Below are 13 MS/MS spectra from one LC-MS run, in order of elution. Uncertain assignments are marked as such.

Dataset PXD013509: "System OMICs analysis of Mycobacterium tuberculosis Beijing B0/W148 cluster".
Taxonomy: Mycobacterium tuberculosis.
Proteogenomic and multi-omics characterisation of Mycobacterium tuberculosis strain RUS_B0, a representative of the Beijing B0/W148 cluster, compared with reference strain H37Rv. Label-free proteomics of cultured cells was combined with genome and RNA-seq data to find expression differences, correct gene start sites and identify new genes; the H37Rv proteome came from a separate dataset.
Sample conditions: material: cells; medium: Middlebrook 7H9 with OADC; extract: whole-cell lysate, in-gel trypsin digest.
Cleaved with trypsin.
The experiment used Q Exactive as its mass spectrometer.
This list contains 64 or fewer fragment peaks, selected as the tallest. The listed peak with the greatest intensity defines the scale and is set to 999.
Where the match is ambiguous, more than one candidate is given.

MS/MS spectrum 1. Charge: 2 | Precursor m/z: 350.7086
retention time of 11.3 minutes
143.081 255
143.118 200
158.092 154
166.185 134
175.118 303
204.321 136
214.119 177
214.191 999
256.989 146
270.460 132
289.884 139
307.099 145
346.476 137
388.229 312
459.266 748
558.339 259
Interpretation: AAVAAAAR
Assignment confidence: 0.99
Chemical formula: C29H53N11O9
Theoretical neutral mass: 699.4028 Da
Matched intensity: 50%
Cleavages seen: 4 of 7
Residues whose order the peaks leave open: none
Peak assignments:
143.081 → b2
158.092 → y1-NH3
175.118 → y1
214.119 → AAA internal
388.229 → y4
459.266 → y5
558.339 → y6

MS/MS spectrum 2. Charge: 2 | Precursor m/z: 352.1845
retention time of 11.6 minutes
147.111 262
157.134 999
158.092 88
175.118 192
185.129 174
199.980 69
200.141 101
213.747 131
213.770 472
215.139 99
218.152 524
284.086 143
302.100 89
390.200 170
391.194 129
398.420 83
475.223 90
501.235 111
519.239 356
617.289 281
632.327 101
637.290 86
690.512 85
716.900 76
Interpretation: ALEGDAK
Assignment confidence: 0.99
Chemical formula: C29H50N8O12
Theoretical neutral mass: 702.3548 Da
Matched intensity: 62%
Cleavages seen: 5 of 6
Residues whose order the peaks leave open: G4-D5
Peak assignments:
147.111 → y1
157.134 → a2
185.129 → b2
200.141 → y2-H2O
218.152 → y2
284.086 → EGD-H2O internal
302.100 → EGD internal
390.200 → y4
501.235 → y5-H2O
519.239 → y5
632.327 → y6

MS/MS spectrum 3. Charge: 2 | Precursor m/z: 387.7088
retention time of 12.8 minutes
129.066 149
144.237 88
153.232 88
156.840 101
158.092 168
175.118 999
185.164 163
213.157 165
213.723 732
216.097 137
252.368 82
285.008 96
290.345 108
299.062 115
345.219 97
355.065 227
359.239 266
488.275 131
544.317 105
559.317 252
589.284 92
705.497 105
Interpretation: TNAEALR
Assignment confidence: 0.65
Peak assignments:
158.092 → y1-NH3
175.118 → y1
216.097 → b2
359.239 → y3
559.317 → y5

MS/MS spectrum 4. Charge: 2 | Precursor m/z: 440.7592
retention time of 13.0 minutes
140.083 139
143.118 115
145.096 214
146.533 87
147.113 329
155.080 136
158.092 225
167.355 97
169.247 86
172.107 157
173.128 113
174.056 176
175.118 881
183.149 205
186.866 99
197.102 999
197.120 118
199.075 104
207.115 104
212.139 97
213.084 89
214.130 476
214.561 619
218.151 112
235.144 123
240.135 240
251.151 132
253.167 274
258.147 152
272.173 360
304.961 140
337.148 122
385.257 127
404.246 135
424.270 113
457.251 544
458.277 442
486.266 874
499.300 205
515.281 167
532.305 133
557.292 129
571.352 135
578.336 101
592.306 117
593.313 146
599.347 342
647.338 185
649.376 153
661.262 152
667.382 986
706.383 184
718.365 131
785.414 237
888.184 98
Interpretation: GRPLPGAGR
Assignment confidence: 0.99
Chemical formula: C37H65N15O10
Theoretical neutral mass: 879.5039 Da
Matched intensity: 34%
Cleavages seen: 5 of 8
Residues whose order the peaks leave open: G1-R2, P3-L4, P5-G6
Peak assignments:
158.092 → y1-NH3
175.118 → y1
197.102 → b2-NH3
214.130 → b2
424.270 → b4
457.251 → y5
578.336 → b6
649.376 → b7
667.382 → y7

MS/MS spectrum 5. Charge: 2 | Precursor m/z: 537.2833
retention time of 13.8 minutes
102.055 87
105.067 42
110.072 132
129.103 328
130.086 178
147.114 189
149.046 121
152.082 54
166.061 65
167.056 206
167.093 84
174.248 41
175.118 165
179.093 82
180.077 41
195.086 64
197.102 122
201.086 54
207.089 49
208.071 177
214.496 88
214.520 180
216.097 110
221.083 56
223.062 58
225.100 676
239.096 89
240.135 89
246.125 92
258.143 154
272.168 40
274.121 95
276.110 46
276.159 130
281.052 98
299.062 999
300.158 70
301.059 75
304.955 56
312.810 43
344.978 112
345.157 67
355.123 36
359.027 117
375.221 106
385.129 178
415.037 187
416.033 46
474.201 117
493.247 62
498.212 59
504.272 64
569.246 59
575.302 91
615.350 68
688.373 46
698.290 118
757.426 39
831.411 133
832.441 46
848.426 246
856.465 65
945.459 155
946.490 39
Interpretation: KNTDTELPR
Assignment confidence: 0.90
Chemical formula: C44H76N14O17
Theoretical neutral mass: 1072.5513 Da
Matched intensity: 9%
Cleavages seen: 6 of 8
Residues whose order the peaks leave open: T3-D4, T5-E6
Peak assignments:
102.055 → immonium E
175.118 → y1
272.168 → y2
345.157 → b6^2
615.350 → y5
831.411 → y7
945.459 → y8
Probably mixed in: SHC[Carbamidomethyl]IAEVEK, 2+, precursor 536.76. Ions: y3 375.221, b3 385.129, b4 498.212, b5 569.246, y5 575.302, b6 698.290

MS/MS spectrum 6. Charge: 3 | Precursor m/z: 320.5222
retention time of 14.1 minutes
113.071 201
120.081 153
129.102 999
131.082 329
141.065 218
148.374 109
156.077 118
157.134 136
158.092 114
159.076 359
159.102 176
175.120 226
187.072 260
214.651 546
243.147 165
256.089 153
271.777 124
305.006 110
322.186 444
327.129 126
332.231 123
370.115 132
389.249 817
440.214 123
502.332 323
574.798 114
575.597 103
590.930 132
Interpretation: GTDALIGGKK
Assignment confidence: 0.90
Chemical formula: C41H74N12O14
Theoretical neutral mass: 958.5447 Da
Matched intensity: 54%
Cleavages seen: 4 of 9
Residues whose order the peaks leave open: G1-T2, D3-L5, G8-K10
Peak assignments:
129.102 → y1-H2O
131.082 → a2
141.065 → b2-H2O
159.076 → b2
243.147 → GGK internal
256.089 → b3-H2O
327.129 → b4-H2O
332.231 → y3
389.249 → y4
440.214 → b5-H2O
502.332 → y5

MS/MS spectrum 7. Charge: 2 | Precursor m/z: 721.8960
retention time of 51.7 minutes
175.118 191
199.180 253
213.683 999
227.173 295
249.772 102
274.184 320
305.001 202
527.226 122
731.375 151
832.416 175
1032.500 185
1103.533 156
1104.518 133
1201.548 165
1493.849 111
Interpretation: LLLAAETPTSGDVR
Assignment confidence: 0.99
Chemical formula: C62H107N17O22
Theoretical neutral mass: 1441.7777 Da
Matched intensity: 48%
Cleavages seen: 7 of 13
Residues whose order the peaks leave open: A5-E6, P8-D12
Peak assignments:
175.118 → y1
199.180 → a2
227.173 → b2
274.184 → y2
731.375 → y7
832.416 → y8
1032.500 → y10
1103.533 → y11

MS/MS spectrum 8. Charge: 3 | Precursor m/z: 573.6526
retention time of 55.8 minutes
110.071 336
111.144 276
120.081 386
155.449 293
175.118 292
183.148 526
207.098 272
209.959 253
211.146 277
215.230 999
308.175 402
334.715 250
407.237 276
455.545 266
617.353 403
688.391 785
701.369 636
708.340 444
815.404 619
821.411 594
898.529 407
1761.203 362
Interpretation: AVHVGDELPLAELTVR
Assignment confidence: 0.90
Chemical formula: C76H127N21O24
Theoretical neutral mass: 1717.9363 Da
Matched intensity: 42%
Cleavages seen: 7 of 15
Residues whose order the peaks leave open: A1-H3, G5-E7, P9-L10, E12-V15
Peak assignments:
110.071 → immonium H
175.118 → y1
308.175 → b3
407.237 → b4
617.353 → y5
688.391 → y6
708.340 → b7
821.411 → b8
898.529 → y8

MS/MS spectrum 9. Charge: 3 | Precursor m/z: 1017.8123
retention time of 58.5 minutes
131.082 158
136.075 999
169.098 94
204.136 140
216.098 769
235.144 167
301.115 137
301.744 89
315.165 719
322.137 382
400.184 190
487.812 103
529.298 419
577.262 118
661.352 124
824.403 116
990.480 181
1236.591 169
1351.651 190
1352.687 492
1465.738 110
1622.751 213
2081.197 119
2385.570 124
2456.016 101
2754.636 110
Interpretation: SAYVDGQVFSVGADDSTPPADWEKPLDGK
Assignment confidence: 0.60
Peak assignments:
131.082 → a2
136.075 → immonium Y
169.098 → PA internal
204.136 → y2
301.115 → DGQ internal
315.165 → SVGA internal
322.137 → b3
400.184 → VDGQ internal
529.298 → y5
990.480 → y19-H2O^2
1352.687 → y12

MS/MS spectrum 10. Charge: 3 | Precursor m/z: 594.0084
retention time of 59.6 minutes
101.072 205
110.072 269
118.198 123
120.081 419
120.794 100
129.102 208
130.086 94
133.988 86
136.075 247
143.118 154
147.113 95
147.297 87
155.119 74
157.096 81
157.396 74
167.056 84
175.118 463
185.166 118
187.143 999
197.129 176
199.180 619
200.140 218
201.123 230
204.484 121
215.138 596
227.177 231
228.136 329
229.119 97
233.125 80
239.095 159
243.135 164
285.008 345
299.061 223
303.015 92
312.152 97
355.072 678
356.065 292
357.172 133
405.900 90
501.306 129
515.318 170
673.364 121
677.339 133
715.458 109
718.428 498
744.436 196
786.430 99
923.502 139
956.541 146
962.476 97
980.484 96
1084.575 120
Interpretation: LLNLELQTHPFSVLR
Assignment confidence: 0.90
Chemical formula: C82H134N22O22
Theoretical neutral mass: 1779.0043 Da
Matched intensity: 27%
Cleavages seen: 5 of 14
Residues whose order the peaks leave open: N3-L6, T8-H9, P10-L14
Peak assignments:
101.072 → immonium Q
110.072 → immonium H
120.081 → immonium F
175.118 → y1
199.180 → a2
227.177 → b2
718.428 → y6
956.541 → y8
1084.575 → y9

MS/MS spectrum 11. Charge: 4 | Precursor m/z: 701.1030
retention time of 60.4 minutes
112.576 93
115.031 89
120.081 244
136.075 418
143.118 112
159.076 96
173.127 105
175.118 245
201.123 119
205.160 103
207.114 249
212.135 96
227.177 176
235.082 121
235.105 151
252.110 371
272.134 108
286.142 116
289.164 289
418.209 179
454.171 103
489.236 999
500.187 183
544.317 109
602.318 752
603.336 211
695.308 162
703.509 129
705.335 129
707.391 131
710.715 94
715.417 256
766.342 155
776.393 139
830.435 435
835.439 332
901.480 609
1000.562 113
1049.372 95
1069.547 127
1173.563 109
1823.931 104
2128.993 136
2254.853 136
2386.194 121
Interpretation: NHSDQLAGGLAHISNGAGTVADLLAENR
Assignment confidence: 0.90
Chemical formula: C116H189N39O42
Theoretical neutral mass: 2800.3852 Da
Matched intensity: 58%
Cleavages seen: 12 of 27
Residues whose order the peaks leave open: N1-H2, S3-D4, Q5-L6, G8-V20
Peak assignments:
159.076 → GT internal
173.127 → IS-CO internal
175.118 → y1
201.123 → IS internal
227.177 → LL internal
235.082 → b2-NH3
252.110 → b2
272.134 → y2-NH3
286.142 → VAD internal
289.164 → y2
418.209 → y3
454.171 → b4
489.236 → y4
602.318 → y5
695.308 → b6
715.417 → y6
766.342 → b7
830.435 → y7
901.480 → y8

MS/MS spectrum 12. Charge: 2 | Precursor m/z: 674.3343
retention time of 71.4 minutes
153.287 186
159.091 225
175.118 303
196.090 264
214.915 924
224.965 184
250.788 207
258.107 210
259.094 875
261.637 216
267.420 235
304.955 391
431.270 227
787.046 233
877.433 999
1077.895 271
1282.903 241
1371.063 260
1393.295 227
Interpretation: EELVPMTPFER
Assignment confidence: 0.90
Chemical formula: C60H94N14O19S
Theoretical neutral mass: 1346.6540 Da
Matched intensity: 33%
Cleavages seen: 3 of 10
Residues whose order the peaks leave open: L3-V4, P5-E10
Peak assignments:
175.118 → y1
259.094 → b2
877.433 → y7

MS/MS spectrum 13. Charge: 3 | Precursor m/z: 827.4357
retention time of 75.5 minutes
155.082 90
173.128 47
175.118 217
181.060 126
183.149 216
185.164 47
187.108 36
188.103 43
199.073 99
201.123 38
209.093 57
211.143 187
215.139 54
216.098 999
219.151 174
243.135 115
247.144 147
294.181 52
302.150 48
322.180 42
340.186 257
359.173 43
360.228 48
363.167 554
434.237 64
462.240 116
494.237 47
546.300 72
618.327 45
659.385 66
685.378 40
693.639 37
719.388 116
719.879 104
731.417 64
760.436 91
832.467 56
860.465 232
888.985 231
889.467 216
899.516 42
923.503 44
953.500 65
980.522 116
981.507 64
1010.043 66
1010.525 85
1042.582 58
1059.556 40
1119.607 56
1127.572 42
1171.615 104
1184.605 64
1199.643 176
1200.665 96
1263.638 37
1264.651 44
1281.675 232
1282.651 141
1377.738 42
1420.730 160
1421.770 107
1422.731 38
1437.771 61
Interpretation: SQFVIEPLEPGFGYTLGNSLRR
Assignment confidence: 0.90
Chemical formula: C113H174N30O33
Theoretical neutral mass: 2479.2860 Da
Matched intensity: 46%
Cleavages seen: 7 of 21
Residues whose order the peaks leave open: S1-Q2, P7-E9, P10-R21
Peak assignments:
175.118 → y1
188.103 → a2
199.073 → b2-NH3
216.098 → b2
302.150 → PGF internal
322.180 → IEP-H2O internal
340.186 → IEP internal
359.173 → PGFG internal
360.228 → FVI internal
363.167 → b3
462.240 → b4
685.378 → y6-NH3
719.388 → y13^2
888.985 → y16^2
899.516 → y8-NH3
953.500 → y17^2
1010.043 → y18^2
1059.556 → y19^2
1119.607 → y10-NH3
1420.730 → y13-NH3
1437.771 → y13